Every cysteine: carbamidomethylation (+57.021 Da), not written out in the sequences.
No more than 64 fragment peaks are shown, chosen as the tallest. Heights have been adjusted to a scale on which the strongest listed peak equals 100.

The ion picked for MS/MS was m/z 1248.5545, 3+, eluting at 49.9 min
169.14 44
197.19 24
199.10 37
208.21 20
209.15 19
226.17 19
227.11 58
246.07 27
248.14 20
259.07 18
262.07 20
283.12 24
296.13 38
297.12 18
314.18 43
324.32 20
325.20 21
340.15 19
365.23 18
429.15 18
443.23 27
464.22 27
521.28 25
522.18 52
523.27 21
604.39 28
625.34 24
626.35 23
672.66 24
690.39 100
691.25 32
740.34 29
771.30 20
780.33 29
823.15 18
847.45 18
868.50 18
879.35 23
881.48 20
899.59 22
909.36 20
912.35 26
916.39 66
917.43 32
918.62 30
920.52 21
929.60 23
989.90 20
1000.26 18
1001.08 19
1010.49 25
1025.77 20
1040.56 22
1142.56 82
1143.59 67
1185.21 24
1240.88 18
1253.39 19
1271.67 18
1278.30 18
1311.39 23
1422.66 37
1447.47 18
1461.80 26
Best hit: MNVCVSKQPAIM[Oxidation]PGQSYGLEDGSCSYKDFSESR
Probability: 0.85
Calculated mass: 3742.6372 Da
Precursor error: +1.2 ppm
Share of listed intensity explained: 14%
Bonds covered: 9 of 32
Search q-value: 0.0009
Taxon: Mus musculus
Neutral mass: 3742.642 Da
Order not fixed by the main ion series: M1-N2, V3-V5, S6-M12, P13-S16, Y17-D21, G22-Y26, F29-E31, S32-R33
Peak annotations:
- y2, 262.07
- y5, 625.34
- y6, 740.34
- y7, 868.50
- y12, 1422.66
- y17(2+), 1000.26
- y21(2+), 1185.21
- b2, 246.07
- b5, 604.39
- b8-18, 929.60

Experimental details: The sample under study is from Mus musculus. Proteolysis was carried out with trypsin. Fragment masses are of low resolution, good to about 0.5 m/z.